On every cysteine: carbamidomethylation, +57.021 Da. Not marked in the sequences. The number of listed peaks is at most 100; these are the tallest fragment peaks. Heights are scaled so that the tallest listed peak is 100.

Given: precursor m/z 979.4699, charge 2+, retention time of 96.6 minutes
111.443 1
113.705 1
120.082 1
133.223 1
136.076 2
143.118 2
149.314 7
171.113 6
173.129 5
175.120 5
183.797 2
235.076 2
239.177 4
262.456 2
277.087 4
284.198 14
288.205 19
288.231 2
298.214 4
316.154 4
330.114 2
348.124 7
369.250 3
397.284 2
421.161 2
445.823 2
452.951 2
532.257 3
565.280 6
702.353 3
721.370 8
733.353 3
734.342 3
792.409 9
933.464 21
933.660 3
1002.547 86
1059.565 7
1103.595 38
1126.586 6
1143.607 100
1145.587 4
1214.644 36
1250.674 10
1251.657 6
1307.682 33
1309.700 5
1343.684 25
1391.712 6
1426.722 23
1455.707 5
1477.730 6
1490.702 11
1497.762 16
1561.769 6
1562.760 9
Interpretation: SIDTSM[Oxidation]GFTPLAGVTMGTR
Confidence: 0.99
Mods: oxidation on M6
Calculated monoisotopic mass: 1956.9285 Da
Precursor mass error: -1.7 ppm
Share of listed intensity explained: 37%
Cleavages seen: 9 of 18
Protein: Acetate kinase (ackA, Q931P6)
Taxon: Staphylococcus aureus
Identified fragments:
mz,ion
175.120,y(1)
565.280,y(5)
721.370,y(7)
792.409,y(8)
1002.547,y(10)
1103.595,y(11)
1250.674,y(12)
1307.682,y(13)
316.154,b(3)
1561.769,b(16)-CH4SO
173.129,a(2)
120.082,immonium F
1562.760,b(16)-CH4SO isotope

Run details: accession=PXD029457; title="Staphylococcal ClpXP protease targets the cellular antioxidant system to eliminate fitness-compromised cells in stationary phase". Derived from Staphylococcus aureus. Digest: trypsin. The mass spectrometer used for acquisition was Orbitrap Fusion Lumos.